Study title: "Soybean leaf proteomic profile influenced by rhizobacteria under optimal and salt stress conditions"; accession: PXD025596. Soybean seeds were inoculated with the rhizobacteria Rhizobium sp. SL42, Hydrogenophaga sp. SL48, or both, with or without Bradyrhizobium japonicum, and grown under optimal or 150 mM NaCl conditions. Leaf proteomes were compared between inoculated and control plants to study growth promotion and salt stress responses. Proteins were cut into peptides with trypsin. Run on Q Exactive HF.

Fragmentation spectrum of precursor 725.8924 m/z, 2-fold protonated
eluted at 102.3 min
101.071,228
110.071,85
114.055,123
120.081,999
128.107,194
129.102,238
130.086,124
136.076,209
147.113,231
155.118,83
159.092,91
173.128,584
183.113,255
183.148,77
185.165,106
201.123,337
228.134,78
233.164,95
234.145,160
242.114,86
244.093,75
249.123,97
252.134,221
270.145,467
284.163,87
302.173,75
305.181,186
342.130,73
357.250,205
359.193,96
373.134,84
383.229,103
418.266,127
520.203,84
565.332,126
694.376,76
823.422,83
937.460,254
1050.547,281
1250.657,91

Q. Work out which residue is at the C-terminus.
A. Lysine (K).

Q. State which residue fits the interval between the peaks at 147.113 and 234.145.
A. Peak-to-peak difference 87.032; matches serine (S), residue mass 87.032.

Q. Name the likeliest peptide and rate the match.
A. VTSILNEEFLASK
Reliability: 0.99

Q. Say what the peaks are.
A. imm. F 120.081, y1-H2O 129.102, y1-NH3 130.086, y1 147.113, a2 173.128, b2-H2O 183.113, b2 201.123, int LN 228.134, y2 234.145, int NE 244.093, b3-H2O 270.145, int TSI 302.173, y3 305.181, int NEE 373.134, b4-H2O 383.229, y4 418.266, int NEEF 520.203, y5 565.332, y6 694.376, y7 823.422, y8 937.460, y9 1050.547, y11 1250.657

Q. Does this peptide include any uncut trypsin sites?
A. Zero missed sites.

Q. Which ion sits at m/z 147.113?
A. The signal at m/z 147.113 is annotated y1: the last residue (K), charge 1+.

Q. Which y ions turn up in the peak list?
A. y1, y2, y3, y4, y5, y6, y7, y8, y9 and y11.

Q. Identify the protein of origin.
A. 2-oxoglutarate dehydrogenase, mitochondrial (LOC100786978, I1JDR2), residues 559 to 571 (other genes whose proteins hold it: 1).